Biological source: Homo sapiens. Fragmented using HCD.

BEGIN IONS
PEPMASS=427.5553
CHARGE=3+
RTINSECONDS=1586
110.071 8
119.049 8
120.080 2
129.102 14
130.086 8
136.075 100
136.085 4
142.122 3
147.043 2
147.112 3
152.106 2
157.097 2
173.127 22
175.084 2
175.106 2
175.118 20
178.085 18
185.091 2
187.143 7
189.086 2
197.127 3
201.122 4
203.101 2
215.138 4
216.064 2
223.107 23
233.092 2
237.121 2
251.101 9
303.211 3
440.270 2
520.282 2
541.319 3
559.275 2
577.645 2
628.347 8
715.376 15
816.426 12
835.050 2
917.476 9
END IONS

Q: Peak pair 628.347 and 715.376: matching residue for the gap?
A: The difference is 87.029, which corresponds to serine (S), residue mass 87.032.

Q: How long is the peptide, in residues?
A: 11 residues.

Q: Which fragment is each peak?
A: Imm-H (110.07) | Imm-Y (136.08) | internal SL-CO (173.13) | internal TT-CO (175.11) | y1+ (175.12) | internal TT-H2O (185.09) | internal LT-CO (187.14) | internal TS (189.09) | internal LT-H2O (197.13) | internal SL (201.12) | internal TT (203.10) | internal LT (215.14) | a2+ (223.11) | b2-H2O+ (233.09) | b2+ (251.10) | y2+ (303.21) | y3+ (440.27) | y4+ (541.32) | y5+ (628.35) | y6+ (715.38) | y7+ (816.43) | y8+ (917.48)

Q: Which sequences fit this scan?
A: {"YSLTTSSTHKR": 0.99}

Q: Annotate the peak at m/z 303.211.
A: m/z 303.211 corresponds to y2+, i.e. the last 2 residues (KR), charge 1+.